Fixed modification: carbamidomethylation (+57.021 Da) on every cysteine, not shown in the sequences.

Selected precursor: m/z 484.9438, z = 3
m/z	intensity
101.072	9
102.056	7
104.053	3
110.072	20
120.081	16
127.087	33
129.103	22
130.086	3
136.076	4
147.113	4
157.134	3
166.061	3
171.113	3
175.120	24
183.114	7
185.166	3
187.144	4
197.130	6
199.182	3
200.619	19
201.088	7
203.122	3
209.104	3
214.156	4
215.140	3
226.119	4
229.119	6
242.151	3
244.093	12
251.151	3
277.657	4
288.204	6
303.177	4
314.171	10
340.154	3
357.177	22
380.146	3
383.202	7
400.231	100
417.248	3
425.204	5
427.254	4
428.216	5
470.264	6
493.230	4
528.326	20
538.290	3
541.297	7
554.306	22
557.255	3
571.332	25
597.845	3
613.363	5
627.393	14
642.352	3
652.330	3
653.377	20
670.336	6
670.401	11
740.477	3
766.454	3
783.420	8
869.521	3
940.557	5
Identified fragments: Imm-Q 101.072 | Imm-E 102.056 | y1 175.120 | y3(2+) 200.619 | int AE 201.088 | int QL-CO 214.156 | int PQ 226.119 | b2 229.119 | int QL 242.151 | int DQ 244.093 | y4-NH3(2+) 277.657 | y2 303.177 | int LAE 314.171 | b3-NH3 340.154 | b3 357.177 | y3-NH3 383.202 | y3 400.231 | int LAEI 427.254 | int DQLA 428.216 | b4 470.264 | b5 541.297 | y4-NH3 554.306 | y4 571.332 | a6 642.352 | b6-H2O 652.330 | y5-NH3 653.377 | b6 670.336 | y5 670.401 | y6-NH3 766.454 | b7 783.420
Plausible peptides: {"LDQLAEIVK[+43.0058]PQR": "fairly confident"}
Modifications: carbamylation on K9; Precursor mass error: -0.0 ppm; Share of listed intensity explained: 62%; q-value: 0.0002; Protein: Ribosome-binding ATPase YchF (ychF, A0A0P8L6A6); Species: Enterobacter cloacae; Neutral mass: 1451.810 Da; Residues whose order the peaks leave open: L1-D2

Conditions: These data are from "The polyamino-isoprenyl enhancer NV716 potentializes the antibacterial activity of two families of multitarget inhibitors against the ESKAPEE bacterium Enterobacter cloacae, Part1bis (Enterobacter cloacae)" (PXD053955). organism=Enterobacter cloacae. Conditions of this sample: strain: ATCC 23355; material: cell lysate; extract: streptavidin enrichment of click-labelled proteins. Proteins were proteolysed with trypsin. The instrument used was Q Exactive Plus. Note that fragments of known charge are reported as if singly charged.